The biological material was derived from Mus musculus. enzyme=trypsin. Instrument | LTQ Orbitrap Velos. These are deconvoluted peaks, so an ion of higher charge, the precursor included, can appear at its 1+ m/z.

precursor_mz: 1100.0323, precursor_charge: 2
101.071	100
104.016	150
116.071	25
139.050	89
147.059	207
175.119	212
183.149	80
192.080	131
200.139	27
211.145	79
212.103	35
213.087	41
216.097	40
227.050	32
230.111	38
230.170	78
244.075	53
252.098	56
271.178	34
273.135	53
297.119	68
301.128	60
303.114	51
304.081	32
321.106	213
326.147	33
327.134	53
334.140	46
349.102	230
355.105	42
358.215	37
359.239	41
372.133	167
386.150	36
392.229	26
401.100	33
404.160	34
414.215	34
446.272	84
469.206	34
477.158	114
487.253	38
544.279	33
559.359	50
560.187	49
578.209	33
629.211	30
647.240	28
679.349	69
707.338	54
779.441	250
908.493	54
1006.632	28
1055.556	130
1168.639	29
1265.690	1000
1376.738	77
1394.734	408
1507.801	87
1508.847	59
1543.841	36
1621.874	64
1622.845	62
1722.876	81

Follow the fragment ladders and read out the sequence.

A neutral mass of 2198.050 Da follows from the precursor at m/z 1100.0323 with charge 2+.

The y series is read from the C-terminus and starts from water plus a proton (19.018):
y1 175.119: +156.101 = R
y3 359.239: +184.120 = maybe A + L/I; order not shown
y4 446.272: +87.033 = S
y5 559.359: +113.087 = L/I
y7 779.441: +220.082 = maybe G + Y; order not shown
y8 908.493: +129.052 = E
y9 1055.556: +147.063 = F
y10 1168.639: +113.083 = L/I
y11 1265.690: +97.051 = P
y12 1394.734: +129.044 = E
y13 1507.801: +113.067 = L/I
Remaining mass between the last y ion and MH+: 691.26 = an unassigned stretch

For the b series, read from the N-terminus and start from a proton (1.007):
b2 349.102: +348.095 = tentatively C(+71.04) + C(+71.04)
b3 477.158: +128.056 = Q
b4 578.209: +101.051 = T

Across the two ladders, b 578.209 to the complement of y 1507.801: 114.05 = N

Sequence with mass gaps: <gap 348.095>QTNLEPLFE<gap 220.082>LS<gap 184.120>R. L = Leu or Ile.

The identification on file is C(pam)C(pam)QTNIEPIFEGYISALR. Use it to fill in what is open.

- C(pam)C(pam): calculated 348.093, observed 348.095
- GY: calculated 220.085, observed 220.082
- AL: calculated 184.121, observed 184.120
Whole peptide: calculated 2198.050 Da, measured 2198.050.

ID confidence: 99%
Marked peaks:
y1: 175.119
y3: 359.239
y4: 446.272
y5: 559.359
y7: 779.441
y8: 908.493
y9: 1055.556
y10: 1168.639
y11: 1265.690
y12: 1394.734
y13: 1507.801
y14: 1621.874
b2: 349.102
b3: 477.158
b4: 578.209
y2-NH3: 271.178
y12-H2O: 1376.738
b4-H2O: 560.187
a1: 147.059
a2: 321.106
int(PI-CO): 183.149
int(PI): 211.145
int(TN): 216.097
int(C(pam)Q): 303.114
int(FEG): 334.140
int(PIF): 358.215
int(C(pam)QT-H2O): 386.150
int(C(pam)QT): 404.160
int(EPIF): 487.253
int(PIFEG): 544.279
int(PIFEGY): 707.338
imm. Q: 101.071